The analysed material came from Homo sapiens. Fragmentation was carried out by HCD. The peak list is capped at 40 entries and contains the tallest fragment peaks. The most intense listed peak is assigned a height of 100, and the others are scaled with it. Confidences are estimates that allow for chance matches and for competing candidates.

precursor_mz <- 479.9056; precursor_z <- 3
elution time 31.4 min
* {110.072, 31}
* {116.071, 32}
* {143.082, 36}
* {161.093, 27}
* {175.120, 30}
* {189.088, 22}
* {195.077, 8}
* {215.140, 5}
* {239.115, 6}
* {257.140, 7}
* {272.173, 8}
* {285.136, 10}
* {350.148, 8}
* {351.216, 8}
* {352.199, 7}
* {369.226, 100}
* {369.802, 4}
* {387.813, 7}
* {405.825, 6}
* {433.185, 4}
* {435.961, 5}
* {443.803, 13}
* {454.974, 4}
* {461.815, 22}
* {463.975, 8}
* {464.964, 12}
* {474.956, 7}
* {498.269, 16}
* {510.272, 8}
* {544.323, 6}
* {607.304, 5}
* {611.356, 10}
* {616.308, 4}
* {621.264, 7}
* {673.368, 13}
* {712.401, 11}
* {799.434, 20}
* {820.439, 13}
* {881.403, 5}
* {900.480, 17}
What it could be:
1. STPDHTSTLEPPR [high]
Modified residues: none; Molecular formula: C60H96N18O23; Calculated mass: 1436.6896 Da; Mass error: +3.8 ppm; Matched intensity: 60%; Backbone bonds with an ion: 9 of 12; Source protein: WD repeat and coiled-coil-containing protein (WDCP, Q9H6R7); Position in protein: 529-541
Labelled peaks: [(110.072, "H immonium"), (161.093, "a2"), (175.120, "y1"), (189.088, "b2"), (215.140, "int. TL"), (239.115, "int. HT"), (272.173, "y2"), (350.148, "int. PDH"), (351.216, "y3-H2O"), (352.199, "y3-NH3"), (369.226, "y3"), (498.269, "y4"), (510.272, "y9-H2O^2+"), (611.356, "y5"), (616.308, "y11-H2O^2+"), (621.264, "b6-H2O"), (712.401, "y6"), (799.434, "y7"), (900.480, "y8")]